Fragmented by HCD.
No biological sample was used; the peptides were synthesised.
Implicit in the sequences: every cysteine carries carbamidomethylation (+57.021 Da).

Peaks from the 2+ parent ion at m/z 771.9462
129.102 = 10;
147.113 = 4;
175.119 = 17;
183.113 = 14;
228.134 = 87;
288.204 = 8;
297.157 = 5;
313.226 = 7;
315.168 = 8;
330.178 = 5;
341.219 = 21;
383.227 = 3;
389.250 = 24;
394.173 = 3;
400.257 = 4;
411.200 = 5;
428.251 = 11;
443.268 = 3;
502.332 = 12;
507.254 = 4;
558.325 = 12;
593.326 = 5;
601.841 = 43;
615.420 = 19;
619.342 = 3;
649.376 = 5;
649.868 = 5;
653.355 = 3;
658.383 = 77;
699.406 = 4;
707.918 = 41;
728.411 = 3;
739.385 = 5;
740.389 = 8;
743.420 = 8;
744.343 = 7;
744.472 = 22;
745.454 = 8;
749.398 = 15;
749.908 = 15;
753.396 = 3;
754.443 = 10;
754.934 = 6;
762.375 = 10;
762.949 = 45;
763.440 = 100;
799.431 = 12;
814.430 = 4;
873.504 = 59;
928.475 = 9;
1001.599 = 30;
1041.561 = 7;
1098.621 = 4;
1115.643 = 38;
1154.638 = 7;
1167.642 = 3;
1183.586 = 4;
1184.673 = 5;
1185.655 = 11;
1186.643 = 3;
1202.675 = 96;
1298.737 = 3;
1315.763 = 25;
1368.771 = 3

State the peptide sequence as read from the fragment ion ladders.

With a charge of 2+, the precursor at m/z 771.9462 amounts to 1541.878 Da as a neutral molecule.

We read the y series from the C-terminus, starting from water plus a proton (19.018):
y1 175.119: +156.101 = R
y2 288.204: +113.085 = L/I
y3 389.250: +101.046 = T
y4 502.332: +113.082 = L/I
y5 615.420: +113.088 = L/I
y7 873.504: +258.084 = possibly E + E
y8 1001.599: +128.095 = K
y9 1115.643: +114.044 = N
y10 1202.675: +87.032 = S
y11 1315.763: +113.088 = L/I
Last y -> MH+ (whole peptide): 227.12 = tentatively A + R, or L/I + N, or Q + V, order unknown

Series: b; read from: N-terminus; start: a proton (1.007):
b(n) 228.134: +227.127 = tentatively A + R, or L/I + N, or Q + V, order unknown
b(n) 341.219: +113.085 = L/I
b(n) 428.251: +87.032 = S
b(n) 799.431: +371.180 = a gap, not read here
b(n) 928.475: +129.044 = E
b(n) 1041.561: +113.086 = L/I
b(n) 1154.638: +113.077 = L/I
b(n) 1368.771: +214.133 = tentatively L/I + T, order unknown
Mass difference, last b ion to MH+ minus H2O: 156.10 = R

Across the two ladders, b 799.431 to the complement of y 873.504: 129.04 = E

Result: <gap 227.127>LSNKEELLTLR, incomplete where a mass is shown. L stands for leucine or isoleucine, which have the same mass.

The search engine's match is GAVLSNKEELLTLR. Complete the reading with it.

GAV weighs 227.127, for the gap of 227.127.
Peptide mass: 1541.878 Da (calculated).

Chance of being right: 0.99
Annotation:
175.119  y(1)
228.134  b(3)
288.204  y(2)
297.157  LSN-18 internal
313.226  a(4)
315.168  LSN internal
330.178  SNK internal
341.219  b(4)
389.250  y(3)
400.257  a(5)
428.251  b(5)
502.332  y(4)
558.325  y(9)^2+
593.326  y(10)-17^2+
601.841  y(10)^2+
615.420  y(5)
619.342  b(12)-18^2+
649.376  y(11)-18^2+
649.868  y(11)-17^2+
653.355  b(7)-17
658.383  y(11)^2+
699.406  y(12)-17^2+
707.918  y(12)^2+
763.440  precursor-17^2+
799.431  b(8)
873.504  y(7)
928.475  b(9)
1001.599  y(8)
1041.561  b(10)
1098.621  y(9)-17
1115.643  y(9)
1154.638  b(11)
1184.673  y(10)-18
1185.655  y(10)-17
1202.675  y(10)
1298.737  y(11)-17
1315.763  y(11)
1368.771  b(13)